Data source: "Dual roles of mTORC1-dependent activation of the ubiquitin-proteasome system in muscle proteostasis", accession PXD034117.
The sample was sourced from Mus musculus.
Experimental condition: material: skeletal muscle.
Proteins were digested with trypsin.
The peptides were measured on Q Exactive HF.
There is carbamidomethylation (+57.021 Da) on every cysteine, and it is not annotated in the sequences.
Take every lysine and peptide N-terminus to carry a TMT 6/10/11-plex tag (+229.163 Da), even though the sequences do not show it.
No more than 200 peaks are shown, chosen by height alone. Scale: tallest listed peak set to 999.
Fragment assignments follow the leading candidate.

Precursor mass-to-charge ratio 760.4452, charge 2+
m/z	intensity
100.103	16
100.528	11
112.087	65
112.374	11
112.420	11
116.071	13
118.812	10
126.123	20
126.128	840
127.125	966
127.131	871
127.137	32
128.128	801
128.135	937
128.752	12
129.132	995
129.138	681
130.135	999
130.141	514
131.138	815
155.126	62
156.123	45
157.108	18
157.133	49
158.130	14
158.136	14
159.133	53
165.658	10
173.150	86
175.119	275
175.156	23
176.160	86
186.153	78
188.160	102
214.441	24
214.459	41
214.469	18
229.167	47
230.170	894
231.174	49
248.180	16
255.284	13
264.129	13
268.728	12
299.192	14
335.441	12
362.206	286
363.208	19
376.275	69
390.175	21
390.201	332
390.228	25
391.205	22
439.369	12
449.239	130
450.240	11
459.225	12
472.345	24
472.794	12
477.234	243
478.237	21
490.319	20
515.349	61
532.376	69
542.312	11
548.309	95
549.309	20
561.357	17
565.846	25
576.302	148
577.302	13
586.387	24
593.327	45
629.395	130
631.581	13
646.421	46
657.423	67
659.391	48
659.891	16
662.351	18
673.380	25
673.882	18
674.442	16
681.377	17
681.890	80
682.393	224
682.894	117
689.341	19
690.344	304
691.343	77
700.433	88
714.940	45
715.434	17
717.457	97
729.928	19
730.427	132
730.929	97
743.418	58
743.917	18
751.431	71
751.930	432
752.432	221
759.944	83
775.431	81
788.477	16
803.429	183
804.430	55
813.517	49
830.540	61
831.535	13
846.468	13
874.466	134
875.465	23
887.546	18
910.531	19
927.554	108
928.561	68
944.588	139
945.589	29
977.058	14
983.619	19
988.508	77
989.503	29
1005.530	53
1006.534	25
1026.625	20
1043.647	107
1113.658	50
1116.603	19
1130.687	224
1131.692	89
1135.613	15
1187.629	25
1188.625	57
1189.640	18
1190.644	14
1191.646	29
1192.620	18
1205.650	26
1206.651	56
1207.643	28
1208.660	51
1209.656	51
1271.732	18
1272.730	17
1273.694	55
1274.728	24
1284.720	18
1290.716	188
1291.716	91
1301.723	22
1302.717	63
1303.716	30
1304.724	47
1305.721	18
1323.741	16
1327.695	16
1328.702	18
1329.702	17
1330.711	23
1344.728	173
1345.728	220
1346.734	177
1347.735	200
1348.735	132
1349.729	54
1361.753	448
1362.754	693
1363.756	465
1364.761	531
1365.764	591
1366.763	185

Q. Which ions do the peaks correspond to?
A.
ion	m/z
reporter ion	130.14
reporter ion	129.13
reporter ion	127.13
reporter ion	128.14
intact tag	230.17
reporter ion	127.13
reporter ion	126.13
reporter ion	131.14
reporter ion	128.13
reporter ion	129.14
reporter ion	130.14
precursor-NH3^2	751.93
b1	390.20
b4	690.34
a1	362.21
y1	175.12
b2	477.23
y8	1130.69
precursor-NH3^2 isotope	752.43
b5	803.43
b3	576.30
y6	944.59
b6	874.47
a2	449.24
y3-NH3	629.40
y6-NH3	927.55
y7	1043.65
y4	717.46
a3	548.31
y8 isotope	1131.69
y4-NH3	700.43
a5	775.43
b4 isotope	691.34
b7	988.51
precursor-H2O^2	751.43
y2	532.38
y6-NH3 isotope	928.56
imm(R-NH3)	112.09
y2-NH3	515.35
y5	830.54
b5 isotope	804.43
y8-NH3	1113.66
y5-NH3	813.52
intact tag isotope	231.17
y3	646.42
reporter ion	127.14
y6 isotope	945.59
b7 isotope	989.50
y8^2	565.85
b6 isotope	875.47
b1 isotope	391.21
b2 isotope	478.24
reporter ion	126.12
a3 isotope	549.31
y7-NH3	1026.63
a1 isotope	363.21
y1-H2O	157.11
a4	662.35
a6	846.47
b3 isotope	577.30
b2-H2O	459.23
y6^2	472.79
a2 isotope	450.24

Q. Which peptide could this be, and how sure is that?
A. CSVNLANKR, 0.99

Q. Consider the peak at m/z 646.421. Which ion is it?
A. mz=646.421; ion=y3; description=the last 3 residues (NKR), charge 1+

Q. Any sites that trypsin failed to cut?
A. Missed sites: 1, after K8.

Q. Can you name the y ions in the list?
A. y1, y2, y3, y4, y5, y6, y7 and y8.